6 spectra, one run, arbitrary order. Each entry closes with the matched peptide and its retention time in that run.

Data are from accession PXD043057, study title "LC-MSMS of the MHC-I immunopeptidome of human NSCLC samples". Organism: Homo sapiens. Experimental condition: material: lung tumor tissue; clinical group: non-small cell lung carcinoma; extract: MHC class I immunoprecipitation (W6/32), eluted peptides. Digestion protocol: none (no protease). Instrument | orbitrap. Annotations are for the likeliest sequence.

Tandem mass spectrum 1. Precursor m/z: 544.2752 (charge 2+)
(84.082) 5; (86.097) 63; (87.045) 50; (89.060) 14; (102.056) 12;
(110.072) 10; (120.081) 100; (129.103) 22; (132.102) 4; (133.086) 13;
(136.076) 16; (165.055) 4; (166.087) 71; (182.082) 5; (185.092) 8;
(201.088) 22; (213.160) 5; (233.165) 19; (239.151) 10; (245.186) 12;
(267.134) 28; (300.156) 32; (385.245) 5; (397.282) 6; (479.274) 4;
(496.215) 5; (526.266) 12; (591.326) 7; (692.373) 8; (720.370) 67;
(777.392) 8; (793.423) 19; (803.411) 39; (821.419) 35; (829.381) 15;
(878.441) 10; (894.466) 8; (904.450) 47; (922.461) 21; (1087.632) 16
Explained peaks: y1+ +F (166.087), y2+ +T (267.134), b5+ (591.326), b6+ +E (720.370), b7+ +T (821.419), b8+ +T (922.461), b2-NH3+ (239.151), b7-H2O+ (803.411), b8-H2O+ (904.450), a6+ (692.373), a7+ (793.423), a8+ (894.466), immonium E (102.056), immonium F (120.081)
Interpretation: VRFSTETTF, 99%
Eluted at 64.4 min

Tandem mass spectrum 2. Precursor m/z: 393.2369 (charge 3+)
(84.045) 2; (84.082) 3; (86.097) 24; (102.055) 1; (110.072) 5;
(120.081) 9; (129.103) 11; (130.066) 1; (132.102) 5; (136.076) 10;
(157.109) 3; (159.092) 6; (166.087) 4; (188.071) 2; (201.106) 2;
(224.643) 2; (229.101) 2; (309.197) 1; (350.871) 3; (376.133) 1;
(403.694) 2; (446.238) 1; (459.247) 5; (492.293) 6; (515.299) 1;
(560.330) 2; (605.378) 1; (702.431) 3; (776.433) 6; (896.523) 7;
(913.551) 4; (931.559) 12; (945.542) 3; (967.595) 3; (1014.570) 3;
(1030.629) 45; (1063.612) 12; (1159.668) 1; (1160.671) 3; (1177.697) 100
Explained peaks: y1+ +F (166.087), y4+ +ARV (492.293), y5+ +I (605.378), y6+ +P (702.431), b2++ +RR (157.109), b7+ (913.551), b3-NH3+ (459.247), b7-NH3+ (896.523), precursor+ (1177.697), immonium L/I (86.097), immonium F (120.081), immonium Y (136.076)
Interpretation: RRYPIARVF, 99%
Eluted at 55.8 min

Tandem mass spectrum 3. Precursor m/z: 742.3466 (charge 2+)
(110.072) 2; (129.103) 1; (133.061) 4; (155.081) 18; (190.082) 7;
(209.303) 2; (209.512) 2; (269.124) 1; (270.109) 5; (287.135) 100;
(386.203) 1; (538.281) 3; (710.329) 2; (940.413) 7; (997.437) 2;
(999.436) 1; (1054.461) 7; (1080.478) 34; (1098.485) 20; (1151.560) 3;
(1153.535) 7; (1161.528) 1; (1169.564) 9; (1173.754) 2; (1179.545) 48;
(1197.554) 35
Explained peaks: y1+ +N (133.061), y2+ +G (190.082), y3+ +P (287.135), y4+ +V (386.203), b5+ (538.281), b7+ +GD (710.329), b9+ +TE (940.413), b10+ +G (997.437), b11+ +T (1098.485), b12+ +V (1197.554), y3-H2O+ (269.124), y3-NH3+ (270.109), b11-H2O+ (1080.478), b12-H2O+ (1179.545), a12+ (1169.564), int PG (155.081), immonium H (110.072)
Interpretation: VAVMHGDTEGTVPGN, 99%
Eluted at 37.5 min

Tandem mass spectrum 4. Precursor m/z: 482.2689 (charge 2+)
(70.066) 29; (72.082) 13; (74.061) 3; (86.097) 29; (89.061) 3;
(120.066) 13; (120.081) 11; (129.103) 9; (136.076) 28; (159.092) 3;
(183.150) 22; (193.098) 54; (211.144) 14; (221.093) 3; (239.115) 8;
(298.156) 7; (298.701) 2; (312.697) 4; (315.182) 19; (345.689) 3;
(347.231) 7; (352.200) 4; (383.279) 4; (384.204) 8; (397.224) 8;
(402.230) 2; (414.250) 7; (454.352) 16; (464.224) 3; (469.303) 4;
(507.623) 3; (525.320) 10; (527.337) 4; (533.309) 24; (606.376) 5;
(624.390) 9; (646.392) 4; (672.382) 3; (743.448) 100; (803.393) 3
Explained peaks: y1+ +T (120.066), y3+ +KV (347.231), y4+ +W (533.309), y5+ +L (646.392), y6+ +P (743.448), b2+ +GY (221.093), a2+ (193.098), int PL-CO (183.150), int PL (211.144), int WK (315.182), int PLW (397.224), int WKV (414.250), int PLWK (525.320), int LWKV (527.337), int PLWKV (624.390), immonium P (70.066), immonium V (72.082), immonium T (74.061), immonium L/I (86.097), immonium Y (136.076), immonium W (159.092)
Interpretation: GYPLWKVT, 99%
Eluted at 76.9 min

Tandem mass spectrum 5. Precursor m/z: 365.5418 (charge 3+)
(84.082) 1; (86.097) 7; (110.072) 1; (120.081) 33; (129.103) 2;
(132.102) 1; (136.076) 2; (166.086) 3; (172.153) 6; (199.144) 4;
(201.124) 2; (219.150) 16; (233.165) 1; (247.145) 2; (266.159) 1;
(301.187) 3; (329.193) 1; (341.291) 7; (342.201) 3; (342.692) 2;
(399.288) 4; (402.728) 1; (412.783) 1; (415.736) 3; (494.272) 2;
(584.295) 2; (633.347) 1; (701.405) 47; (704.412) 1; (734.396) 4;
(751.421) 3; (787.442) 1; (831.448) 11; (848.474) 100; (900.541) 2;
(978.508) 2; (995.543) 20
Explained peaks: y1+ +F (166.086), y4+ +TAR (494.272), y6+ +TR (751.421), y7+ +P (848.474), y8+ +F (995.543), b2+ +VF (247.145), y5-NH3+ (633.347), y6-NH3+ (734.396), y7-NH3+ (831.448), y7-H2O++ (415.736), y8-NH3+ (978.508), b6-H2O++ (342.692), a2+ (219.150), int RTA (329.193), immonium F (120.081)
Interpretation: VFPTRTARF, 99%
Eluted at 51.3 min

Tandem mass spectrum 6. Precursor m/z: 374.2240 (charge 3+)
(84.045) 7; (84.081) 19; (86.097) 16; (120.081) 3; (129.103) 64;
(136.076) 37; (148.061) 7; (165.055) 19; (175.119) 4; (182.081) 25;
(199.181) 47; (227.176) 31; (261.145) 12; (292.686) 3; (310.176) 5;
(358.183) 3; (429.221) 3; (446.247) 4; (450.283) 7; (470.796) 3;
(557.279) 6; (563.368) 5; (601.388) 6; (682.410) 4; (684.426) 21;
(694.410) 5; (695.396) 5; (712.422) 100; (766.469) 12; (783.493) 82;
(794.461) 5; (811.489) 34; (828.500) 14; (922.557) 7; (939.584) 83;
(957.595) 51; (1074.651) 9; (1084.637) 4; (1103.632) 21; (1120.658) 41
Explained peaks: y1+ +Y (182.081), y2+ +K (310.176), b5++ (292.686), b6+ +Q (712.422), b7+ +V (811.489), b8+ +K (939.584), b6-H2O+ (694.410), b6-NH3+ (695.396), b7-NH3+ (794.461), b8-NH3+ (922.557), a6+ (684.426), a7+ (783.493), precursor+ (1120.658), immonium Q-NH3 (84.045), immonium K-NH3 (84.081), immonium L/I (86.097), immonium Y (136.076)
Interpretation: RRIASQVKY, 99%
Eluted at 26.0 min